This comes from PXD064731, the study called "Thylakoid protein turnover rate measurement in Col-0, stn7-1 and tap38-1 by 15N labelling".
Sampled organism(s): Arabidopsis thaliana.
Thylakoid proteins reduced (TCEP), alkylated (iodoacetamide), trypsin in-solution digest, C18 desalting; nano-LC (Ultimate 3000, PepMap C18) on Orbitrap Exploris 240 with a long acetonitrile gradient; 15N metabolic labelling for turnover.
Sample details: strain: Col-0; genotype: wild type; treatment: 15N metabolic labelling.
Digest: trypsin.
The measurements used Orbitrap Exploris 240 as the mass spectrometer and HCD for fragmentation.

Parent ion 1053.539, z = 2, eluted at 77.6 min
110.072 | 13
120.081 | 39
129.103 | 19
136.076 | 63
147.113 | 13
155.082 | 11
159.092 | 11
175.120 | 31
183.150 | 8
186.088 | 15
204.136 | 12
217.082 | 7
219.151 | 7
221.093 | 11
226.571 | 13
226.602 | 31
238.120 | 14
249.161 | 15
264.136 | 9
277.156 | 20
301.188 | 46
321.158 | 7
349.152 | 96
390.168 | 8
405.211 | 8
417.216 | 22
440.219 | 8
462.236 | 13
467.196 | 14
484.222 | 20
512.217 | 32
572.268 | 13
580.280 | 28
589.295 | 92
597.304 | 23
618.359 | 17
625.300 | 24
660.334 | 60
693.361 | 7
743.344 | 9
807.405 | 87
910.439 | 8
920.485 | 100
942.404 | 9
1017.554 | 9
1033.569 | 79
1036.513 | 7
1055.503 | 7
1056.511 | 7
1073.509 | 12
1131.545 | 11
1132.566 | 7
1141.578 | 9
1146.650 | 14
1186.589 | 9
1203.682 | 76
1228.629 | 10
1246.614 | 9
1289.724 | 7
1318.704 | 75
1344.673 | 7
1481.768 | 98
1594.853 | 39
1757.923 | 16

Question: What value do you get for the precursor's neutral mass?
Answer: Take the m/z, subtract 1.00728, multiply what remains by 2, and you get 2105.063 Da.

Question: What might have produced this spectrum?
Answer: YGQYLYDGLIIFAPSTER
How sure: 0.99

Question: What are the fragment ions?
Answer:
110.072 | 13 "unassigned"
120.081 | 39 "F immonium"
129.103 | 19 "unassigned"
136.076 | 63 "Y immonium"
147.113 | 13 "unassigned"
155.082 | 11 "unassigned"
159.092 | 11 "unassigned"
175.120 | 31 "y1"
183.150 | 8 "unassigned"
186.088 | 15 "int GQ"
204.136 | 12 "unassigned"
217.082 | 7 "unassigned"
219.151 | 7 "unassigned"
221.093 | 11 "b2"
226.571 | 13 "unassigned"
226.602 | 31 "unassigned"
238.120 | 14 "unassigned"
249.161 | 15 "int YL-CO"
264.136 | 9 "unassigned"
277.156 | 20 "int YL"
301.188 | 46 "unassigned"
321.158 | 7 "a3"
349.152 | 96 "b3"
390.168 | 8 "unassigned"
405.211 | 8 "y3"
417.216 | 22 "unassigned"
440.219 | 8 "int YLY"
462.236 | 13 "int GQYL"
467.196 | 14 "unassigned"
484.222 | 20 "a4"
512.217 | 32 "b4"
572.268 | 13 "y5-NH3"
580.280 | 28 "unassigned"
589.295 | 92 "y5"
597.304 | 23 "a5"
618.359 | 17 "unassigned"
625.300 | 24 "b5"
660.334 | 60 "y6"
693.361 | 7 "unassigned"
743.344 | 9 "unassigned"
807.405 | 87 "y7"
910.439 | 8 "unassigned"
920.485 | 100 "y8"
942.404 | 9 "b8-H2O"
1017.554 | 9 "unassigned"
1033.569 | 79 "y9"
1036.513 | 7 "unassigned"
1055.503 | 7 "unassigned"
1056.511 | 7 "unassigned"
1073.509 | 12 "b9"
1131.545 | 11 "unassigned"
1132.566 | 7 "unassigned"
1141.578 | 9 "unassigned"
1146.650 | 14 "y10"
1186.589 | 9 "b10"
1203.682 | 76 "y11"
1228.629 | 10 "unassigned"
1246.614 | 9 "unassigned"
1289.724 | 7 "unassigned"
1318.704 | 75 "y12"
1344.673 | 7 "unassigned"
1481.768 | 98 "y13"
1594.853 | 39 "y14"
1757.923 | 16 "y15"

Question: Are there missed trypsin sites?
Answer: There are none.

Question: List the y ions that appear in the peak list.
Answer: y1, y3, y5, y6, y7, y8, y9, y10, y11, y12, y13, y14 and y15.

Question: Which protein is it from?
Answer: Dolichyl-diphosphooligosaccharide--protein glycosyltransferase 48 kDa subunit (OST48, Q944K2), residues 75 to 92 (other genes whose proteins hold it: 1).

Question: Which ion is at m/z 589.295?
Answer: m/z 589.295: y5, the last 5 residues (PSTER), charge 1+.